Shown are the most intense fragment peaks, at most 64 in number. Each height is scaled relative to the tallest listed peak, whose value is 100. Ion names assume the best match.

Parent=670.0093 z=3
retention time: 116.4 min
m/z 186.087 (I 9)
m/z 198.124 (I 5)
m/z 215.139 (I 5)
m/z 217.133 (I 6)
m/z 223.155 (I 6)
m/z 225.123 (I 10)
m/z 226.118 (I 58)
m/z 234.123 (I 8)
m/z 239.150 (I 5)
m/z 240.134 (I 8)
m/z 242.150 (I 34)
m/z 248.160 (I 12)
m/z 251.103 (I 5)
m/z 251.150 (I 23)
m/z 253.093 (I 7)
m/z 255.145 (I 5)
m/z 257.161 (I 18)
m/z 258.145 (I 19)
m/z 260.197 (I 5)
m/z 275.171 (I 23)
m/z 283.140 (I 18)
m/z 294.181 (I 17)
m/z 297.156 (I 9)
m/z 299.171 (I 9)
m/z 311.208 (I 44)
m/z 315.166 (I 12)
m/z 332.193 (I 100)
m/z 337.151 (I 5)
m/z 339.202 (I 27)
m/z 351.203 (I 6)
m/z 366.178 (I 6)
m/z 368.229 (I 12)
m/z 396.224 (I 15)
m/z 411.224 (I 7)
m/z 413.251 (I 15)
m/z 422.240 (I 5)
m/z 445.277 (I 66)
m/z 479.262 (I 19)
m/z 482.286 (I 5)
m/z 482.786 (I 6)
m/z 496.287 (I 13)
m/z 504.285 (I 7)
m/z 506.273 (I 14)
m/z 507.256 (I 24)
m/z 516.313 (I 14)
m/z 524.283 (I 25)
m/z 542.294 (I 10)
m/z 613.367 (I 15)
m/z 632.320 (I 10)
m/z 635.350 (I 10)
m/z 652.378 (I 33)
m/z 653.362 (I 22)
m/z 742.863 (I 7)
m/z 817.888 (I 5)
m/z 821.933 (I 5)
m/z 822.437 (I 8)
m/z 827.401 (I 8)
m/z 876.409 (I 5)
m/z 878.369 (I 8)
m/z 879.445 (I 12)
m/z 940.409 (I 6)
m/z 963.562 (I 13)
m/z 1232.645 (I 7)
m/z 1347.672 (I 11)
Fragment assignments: 248.160: y(2) +TK | 411.224: y(3) +Y | 821.933: y(13)^2+ | 879.445: y(14)^2+ +D | 632.320: y(15)^3+ +H | 251.150: b(2) +LH | 366.178: b(3) +D | 223.155: a(2) | 822.437: y(13)^2+ iso1
Best candidate: LHDYAIRPIQQFDYTK
Confidence in the match: probable, 90%
Mods: none
Matched intensity: 9%
Bonds covered: 5 of 15
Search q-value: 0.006
Protein: HTH OST-type domain-containing protein (CT0467, Q8KF64)
Protein positions: 56-71
Organism: Chlorobaculum tepidum
Precursor neutral mass: 2007.006 Da

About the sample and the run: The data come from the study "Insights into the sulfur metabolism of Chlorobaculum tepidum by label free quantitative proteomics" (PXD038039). Taxon: Chlorobaculum tepidum TLS. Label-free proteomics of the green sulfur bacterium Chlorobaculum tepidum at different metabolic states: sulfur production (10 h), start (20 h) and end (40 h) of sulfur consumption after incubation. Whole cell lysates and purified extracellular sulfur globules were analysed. Lysis in S-TRAP buffer, TCEP/IAA, S-TRAP digestion, C18 desalting; nanoLC (C18, 45 min gradient for globules, 180 min for cells) on Orbitrap Fusion Lumos, DDA, HCD. Conditions of this sample: material: whole cell lysate; time: 20 hours post incubation. Proteins were proteolysed with trypsin. Spectra were acquired by HCD fragmentation.